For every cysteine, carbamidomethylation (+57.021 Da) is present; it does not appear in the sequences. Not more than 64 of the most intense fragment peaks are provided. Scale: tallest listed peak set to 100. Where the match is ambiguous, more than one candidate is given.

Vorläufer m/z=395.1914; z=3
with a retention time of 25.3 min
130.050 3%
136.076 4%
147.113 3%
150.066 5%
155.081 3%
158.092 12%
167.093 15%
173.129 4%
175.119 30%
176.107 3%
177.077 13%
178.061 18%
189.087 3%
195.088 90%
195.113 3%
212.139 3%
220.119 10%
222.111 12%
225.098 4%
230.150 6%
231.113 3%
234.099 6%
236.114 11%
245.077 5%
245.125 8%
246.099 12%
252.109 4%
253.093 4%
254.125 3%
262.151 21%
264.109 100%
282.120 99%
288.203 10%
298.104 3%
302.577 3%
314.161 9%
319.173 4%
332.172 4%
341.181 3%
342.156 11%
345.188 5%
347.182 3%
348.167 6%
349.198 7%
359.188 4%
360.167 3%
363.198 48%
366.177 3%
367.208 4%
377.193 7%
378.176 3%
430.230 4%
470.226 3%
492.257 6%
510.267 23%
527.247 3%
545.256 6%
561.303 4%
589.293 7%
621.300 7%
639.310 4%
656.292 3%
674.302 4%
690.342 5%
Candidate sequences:
#1 TKEADEFTSR (confident)
Modifications: none | Precursor mass error: +0.6 ppm | Intensity explained: 27% | Cleavages seen: 7 of 9 | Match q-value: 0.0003 | Taxon: Cajanus cajan | Measured neutral mass: 1182.552 Da | Order not shown by the fragments: T1-K2, E3-A4
Matched peaks:
* 158.092 = y1-NH3
* 175.119 = y1
* 212.139 = b2-H2O
* 230.150 = b2
* 245.125 = y2-NH3
* 262.151 = y2
* 341.181 = b3-H2O
* 345.188 = y3-H2O
* 363.198 = y3
* 430.230 = b4
* 492.257 = y4-H2O
* 510.267 = y4
* 527.247 = b5-H2O
* 545.256 = b5
* 621.300 = y5-H2O
* 639.310 = y5
* 656.292 = b6-H2O
* 674.302 = b6

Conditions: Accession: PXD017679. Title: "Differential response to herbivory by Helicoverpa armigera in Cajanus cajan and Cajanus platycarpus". The sample was prepared from Cajanus cajan. Leaf protein extraction, FASP digestion with trypsin, C18 stage-tip cleanup, LC-MS/MS on Q Exactive HF. Peptides were produced with trypsin as the protease. What were the spectra measured on? Q Exactive HF.